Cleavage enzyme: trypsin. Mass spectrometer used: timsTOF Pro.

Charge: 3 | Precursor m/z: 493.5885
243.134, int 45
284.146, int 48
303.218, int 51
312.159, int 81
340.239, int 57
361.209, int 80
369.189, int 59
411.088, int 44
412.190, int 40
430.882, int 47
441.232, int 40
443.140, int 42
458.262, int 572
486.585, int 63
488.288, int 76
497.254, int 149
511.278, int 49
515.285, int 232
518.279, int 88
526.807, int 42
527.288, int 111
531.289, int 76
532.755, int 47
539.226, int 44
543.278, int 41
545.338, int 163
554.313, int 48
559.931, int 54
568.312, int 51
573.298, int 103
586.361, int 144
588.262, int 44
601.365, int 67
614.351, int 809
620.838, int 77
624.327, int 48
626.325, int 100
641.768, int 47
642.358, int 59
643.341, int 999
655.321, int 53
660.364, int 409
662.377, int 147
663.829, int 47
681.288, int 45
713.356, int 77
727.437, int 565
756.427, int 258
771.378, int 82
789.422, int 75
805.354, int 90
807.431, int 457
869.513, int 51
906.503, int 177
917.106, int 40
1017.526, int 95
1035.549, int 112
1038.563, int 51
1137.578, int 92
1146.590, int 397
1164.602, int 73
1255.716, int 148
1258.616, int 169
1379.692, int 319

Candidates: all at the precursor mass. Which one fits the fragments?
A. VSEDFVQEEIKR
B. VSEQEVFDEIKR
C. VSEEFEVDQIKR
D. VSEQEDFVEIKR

Answer: B
b and y ions with a match: 3 for A, 8 for B, 2 for C and 6 for D.

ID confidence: 0.99
Identified fragments:
m/z 303.218: y2
m/z 518.279: y8++
m/z 545.338: y4
m/z 573.298: y9-H2O++
m/z 642.358: y5-H2O
m/z 643.341: y5-NH3
m/z 660.364: y5
m/z 789.422: y6-H2O
m/z 807.431: y6
m/z 906.503: y7
m/z 1017.526: y8-H2O
m/z 1035.549: y8
m/z 1146.590: y9-NH3
m/z 1379.692: y11